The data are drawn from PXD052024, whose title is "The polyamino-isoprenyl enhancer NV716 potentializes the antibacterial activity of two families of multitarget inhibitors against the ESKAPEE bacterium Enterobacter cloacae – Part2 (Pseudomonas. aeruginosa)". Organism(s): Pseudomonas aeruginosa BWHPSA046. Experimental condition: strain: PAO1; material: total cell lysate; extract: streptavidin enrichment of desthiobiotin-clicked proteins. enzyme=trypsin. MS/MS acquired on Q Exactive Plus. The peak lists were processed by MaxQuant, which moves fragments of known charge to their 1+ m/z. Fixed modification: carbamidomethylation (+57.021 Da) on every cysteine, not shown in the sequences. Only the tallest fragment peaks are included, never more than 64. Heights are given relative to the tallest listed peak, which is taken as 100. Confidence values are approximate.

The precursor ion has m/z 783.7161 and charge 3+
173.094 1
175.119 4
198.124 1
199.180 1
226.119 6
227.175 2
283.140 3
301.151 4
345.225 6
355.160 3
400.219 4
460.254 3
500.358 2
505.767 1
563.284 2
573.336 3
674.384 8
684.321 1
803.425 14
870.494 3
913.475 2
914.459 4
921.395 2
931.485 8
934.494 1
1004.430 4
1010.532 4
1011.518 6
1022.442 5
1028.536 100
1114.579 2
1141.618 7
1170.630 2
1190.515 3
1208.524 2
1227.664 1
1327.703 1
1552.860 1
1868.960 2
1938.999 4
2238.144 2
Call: ATQVYDQDTWLPQETLDAVR (prob. 0.99)
Mods: none | Molecular formula: C103H157N27O36 | Calculated monoisotopic mass: 2348.1285 Da | Intensity explained: 91% | Backbone bonds with an ion: 15 of 19 | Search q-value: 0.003 | Protein match: Isocitrate dehydrogenase [NADP] (icd, Q02NB5) | Order not shown by the fragments: A1-T2, D6-D8, A18-V19
Matched peaks:
173.094,b2
175.119,y1
198.124,int. PQ-28
226.119,int. PQ
283.140,b3-18
301.151,b3
345.225,y3
355.160,int. PQE
400.219,b4
460.254,y4
505.767,y9-18(2+)
563.284,b5
573.336,y5
674.384,y6
684.321,int. PQETLD
803.425,y7
913.475,y8-18
914.459,y8-17
921.395,b8
931.485,y8
1004.430,b9-18
1010.532,y9-18
1011.518,y9-17
1022.442,b9
1028.536,y9
1141.618,y10
1190.515,b10-18
1208.524,b10
1327.703,y11